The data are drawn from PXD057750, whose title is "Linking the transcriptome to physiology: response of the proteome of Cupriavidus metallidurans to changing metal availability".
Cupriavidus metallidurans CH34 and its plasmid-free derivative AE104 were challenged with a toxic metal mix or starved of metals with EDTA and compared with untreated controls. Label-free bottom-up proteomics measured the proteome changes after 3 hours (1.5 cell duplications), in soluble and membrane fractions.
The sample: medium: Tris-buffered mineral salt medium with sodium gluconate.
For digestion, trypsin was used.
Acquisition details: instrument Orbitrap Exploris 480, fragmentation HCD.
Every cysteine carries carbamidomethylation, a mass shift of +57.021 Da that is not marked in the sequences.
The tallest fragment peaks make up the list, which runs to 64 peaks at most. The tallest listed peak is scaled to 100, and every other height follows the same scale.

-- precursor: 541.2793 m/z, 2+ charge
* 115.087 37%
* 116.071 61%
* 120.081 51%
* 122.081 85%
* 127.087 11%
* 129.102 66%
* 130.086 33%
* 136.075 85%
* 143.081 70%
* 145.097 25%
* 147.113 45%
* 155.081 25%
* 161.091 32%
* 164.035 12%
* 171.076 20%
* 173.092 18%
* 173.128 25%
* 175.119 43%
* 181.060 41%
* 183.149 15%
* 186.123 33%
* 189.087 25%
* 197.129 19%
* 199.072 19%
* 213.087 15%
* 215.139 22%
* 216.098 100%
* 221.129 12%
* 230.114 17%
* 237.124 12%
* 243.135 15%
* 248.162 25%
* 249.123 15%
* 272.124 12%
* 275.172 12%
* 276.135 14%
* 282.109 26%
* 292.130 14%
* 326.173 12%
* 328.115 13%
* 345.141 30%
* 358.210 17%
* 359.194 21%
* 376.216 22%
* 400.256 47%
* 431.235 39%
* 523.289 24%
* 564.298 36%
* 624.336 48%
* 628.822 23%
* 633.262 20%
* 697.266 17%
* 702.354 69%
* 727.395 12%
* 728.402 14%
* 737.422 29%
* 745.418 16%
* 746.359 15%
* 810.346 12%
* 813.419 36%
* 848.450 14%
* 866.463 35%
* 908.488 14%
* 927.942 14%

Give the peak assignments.
216.098 = b2 | 129.102 = y1-H2O | 120.081 = immonium F | 624.336 = y5 | 147.113 = y1 | 866.463 = y7 | 130.086 = y1-NH3 | 345.141 = b3 | 737.422 = y6 | 248.162 = y2 | 523.289 = y4 | 376.216 = y3 | 359.194 = y3-NH3 | 199.072 = b2-NH3 | 358.210 = y3-H2O | 848.450 = y7-H2O | 328.115 = b3-NH3

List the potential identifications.
1. SQEITFQTK (99%)

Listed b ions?
b2 and b3.